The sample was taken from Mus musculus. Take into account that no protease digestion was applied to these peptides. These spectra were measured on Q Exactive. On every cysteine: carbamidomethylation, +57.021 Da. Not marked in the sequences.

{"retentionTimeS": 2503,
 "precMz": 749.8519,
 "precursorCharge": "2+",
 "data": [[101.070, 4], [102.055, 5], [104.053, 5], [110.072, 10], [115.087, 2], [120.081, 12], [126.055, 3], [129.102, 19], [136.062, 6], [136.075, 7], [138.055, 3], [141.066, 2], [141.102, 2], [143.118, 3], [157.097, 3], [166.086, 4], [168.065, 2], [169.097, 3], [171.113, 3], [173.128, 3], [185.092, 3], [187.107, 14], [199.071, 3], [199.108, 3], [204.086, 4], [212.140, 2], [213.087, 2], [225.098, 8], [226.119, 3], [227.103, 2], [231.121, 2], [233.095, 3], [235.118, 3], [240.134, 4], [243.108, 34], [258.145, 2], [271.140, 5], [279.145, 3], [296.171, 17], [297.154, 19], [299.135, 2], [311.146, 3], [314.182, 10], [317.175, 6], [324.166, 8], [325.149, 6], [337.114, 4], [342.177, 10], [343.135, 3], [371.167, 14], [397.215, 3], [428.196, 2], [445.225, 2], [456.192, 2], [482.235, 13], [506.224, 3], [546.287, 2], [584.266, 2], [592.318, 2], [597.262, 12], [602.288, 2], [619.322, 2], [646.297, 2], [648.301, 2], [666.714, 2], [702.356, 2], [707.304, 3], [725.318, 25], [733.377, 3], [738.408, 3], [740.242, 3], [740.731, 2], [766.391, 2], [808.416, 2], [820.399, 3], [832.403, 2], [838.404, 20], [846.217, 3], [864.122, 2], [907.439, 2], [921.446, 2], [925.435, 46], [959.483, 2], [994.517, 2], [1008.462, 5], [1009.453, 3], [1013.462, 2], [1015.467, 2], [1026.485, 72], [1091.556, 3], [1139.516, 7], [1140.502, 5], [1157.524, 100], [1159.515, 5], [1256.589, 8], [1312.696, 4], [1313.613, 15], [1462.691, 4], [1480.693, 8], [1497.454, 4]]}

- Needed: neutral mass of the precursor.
  That works out to 1497.689 Da: (m/z − 1.00728) × 2.

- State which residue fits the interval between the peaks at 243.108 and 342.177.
  Observed 99.069, residue mass 99.068, matched to valine (V).

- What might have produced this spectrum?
  ANGVMTSIQDRYGS
Posterior probability: 99%

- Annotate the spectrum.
  101.070 → Q immonium
104.053 → M immonium
129.102 → int GV-CO
136.075 → Y immonium
157.097 → int GV
225.098 → b3-H2O
233.095 → int MT
243.108 → b3
271.140 → int NGV
314.182 → a4
324.166 → b4-H2O
325.149 → b4-NH3
342.177 → b4
456.192 → b5-NH3
482.235 → y4
597.262 → y5
648.301 → y12-H2O++
707.304 → y6-H2O
725.318 → y6
820.399 → y7-H2O
838.404 → y7
925.435 → y8
1009.453 → y9-NH3
1026.485 → y9
1139.516 → y10-H2O
1140.502 → y10-NH3
1157.524 → y10
1256.589 → y11
1313.613 → y12

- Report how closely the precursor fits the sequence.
  Error in ppm: +0.7 (calculated m/z 749.8514).